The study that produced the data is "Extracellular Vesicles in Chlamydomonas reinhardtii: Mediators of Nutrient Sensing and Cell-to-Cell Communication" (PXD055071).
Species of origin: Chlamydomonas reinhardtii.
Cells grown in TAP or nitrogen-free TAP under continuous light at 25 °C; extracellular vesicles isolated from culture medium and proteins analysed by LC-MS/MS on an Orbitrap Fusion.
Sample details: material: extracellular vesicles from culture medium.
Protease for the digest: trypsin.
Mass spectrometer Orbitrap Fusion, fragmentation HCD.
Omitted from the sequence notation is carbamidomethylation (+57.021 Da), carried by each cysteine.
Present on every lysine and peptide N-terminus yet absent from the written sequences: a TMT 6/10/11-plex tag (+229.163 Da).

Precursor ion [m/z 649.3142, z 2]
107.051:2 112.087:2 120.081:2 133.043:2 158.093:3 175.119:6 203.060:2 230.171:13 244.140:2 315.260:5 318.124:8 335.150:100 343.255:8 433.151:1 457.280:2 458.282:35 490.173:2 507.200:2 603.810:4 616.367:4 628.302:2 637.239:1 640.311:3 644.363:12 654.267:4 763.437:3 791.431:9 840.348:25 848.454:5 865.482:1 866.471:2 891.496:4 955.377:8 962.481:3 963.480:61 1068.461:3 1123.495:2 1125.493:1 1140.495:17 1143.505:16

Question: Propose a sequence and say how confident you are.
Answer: LDWFGDCR
Probability correct: 0.99
Other contenders: none found

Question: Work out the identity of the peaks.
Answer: imm R-NH3 at 112.087 | imm F at 120.081 | imm C(cam) at 133.043 | y1-NH3 at 158.093 | y1 at 175.119 | tag ion at 230.171 | a1 at 315.260 | y2-NH3 at 318.124 | y2 at 335.150 | b1 at 343.255 | y3-NH3 at 433.151 | b2 at 458.282 | y4-NH3 at 490.173 | y4 at 507.200 | a3 at 616.367 | y5-NH3 at 637.239 | parent-H2O(2+) at 640.311 | b3 at 644.363 | y5 at 654.267 | a4 at 763.437 | b4 at 791.431 | y6 at 840.348 | b5 at 848.454 | y7 at 955.377 | b6 at 963.480

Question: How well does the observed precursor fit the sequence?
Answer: That is an error of +1.1 ppm, since the calculated m/z is 649.3135.